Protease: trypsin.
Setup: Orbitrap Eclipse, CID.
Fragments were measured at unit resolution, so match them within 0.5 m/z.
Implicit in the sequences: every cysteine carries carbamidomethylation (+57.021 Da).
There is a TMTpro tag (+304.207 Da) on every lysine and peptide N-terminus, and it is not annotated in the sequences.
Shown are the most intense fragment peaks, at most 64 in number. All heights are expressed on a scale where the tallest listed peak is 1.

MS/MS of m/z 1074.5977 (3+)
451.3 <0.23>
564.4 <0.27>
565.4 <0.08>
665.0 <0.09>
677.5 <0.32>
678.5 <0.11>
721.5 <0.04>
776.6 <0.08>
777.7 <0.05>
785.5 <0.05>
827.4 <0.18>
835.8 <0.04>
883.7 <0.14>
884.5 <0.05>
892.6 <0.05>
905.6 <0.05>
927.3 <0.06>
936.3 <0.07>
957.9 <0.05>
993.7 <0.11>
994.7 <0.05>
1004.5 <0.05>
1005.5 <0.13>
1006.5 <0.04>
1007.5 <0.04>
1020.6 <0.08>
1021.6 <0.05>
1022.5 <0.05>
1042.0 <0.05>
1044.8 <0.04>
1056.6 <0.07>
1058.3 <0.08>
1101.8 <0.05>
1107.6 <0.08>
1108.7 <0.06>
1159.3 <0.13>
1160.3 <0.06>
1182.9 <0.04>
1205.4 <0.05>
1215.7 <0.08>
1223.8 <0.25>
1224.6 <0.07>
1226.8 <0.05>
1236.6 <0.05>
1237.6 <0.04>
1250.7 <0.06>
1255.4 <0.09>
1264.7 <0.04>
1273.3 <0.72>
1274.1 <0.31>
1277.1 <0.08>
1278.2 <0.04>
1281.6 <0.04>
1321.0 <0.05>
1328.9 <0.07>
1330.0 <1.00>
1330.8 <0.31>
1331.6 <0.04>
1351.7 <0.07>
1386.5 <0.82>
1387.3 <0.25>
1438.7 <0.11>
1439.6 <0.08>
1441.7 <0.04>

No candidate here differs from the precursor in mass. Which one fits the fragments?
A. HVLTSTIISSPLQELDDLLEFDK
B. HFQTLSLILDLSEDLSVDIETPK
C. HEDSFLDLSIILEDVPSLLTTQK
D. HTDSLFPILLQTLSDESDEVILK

The answer is D. Per candidate, the matched b and y ions number 7 for A, 4 for B, 4 for C and 31 for D.

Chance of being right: 0.99
Labelled peaks: {"y1": 451.3, "y2": 564.4, "y2 13C": 565.4, "b9^2+": 665.0, "y3": 677.5, "y3 13C": 678.5, "b10^2+": 721.5, "b11^2+": 785.5, "b13-H2O^2+": 883.7, "b13^2+": 892.6, "y5": 905.6, "b15^2+": 993.7, "b6": 1005.5, "b6 13C": 1006.5, "y6": 1020.6, "y6 13C": 1021.6, "b16^2+": 1058.3, "b17^2+": 1101.8, "y7": 1107.6, "y7 13C": 1108.7, "b18^2+": 1159.3, "b8": 1215.7, "b19^2+": 1223.8, "y8": 1236.6, "y8 13C": 1237.6, "b20^2+": 1273.3, "b21^2+": 1330.0, "y9": 1351.7, "b22^2+": 1386.5, "y10": 1438.7, "y10 13C": 1439.6, "b10": 1441.7}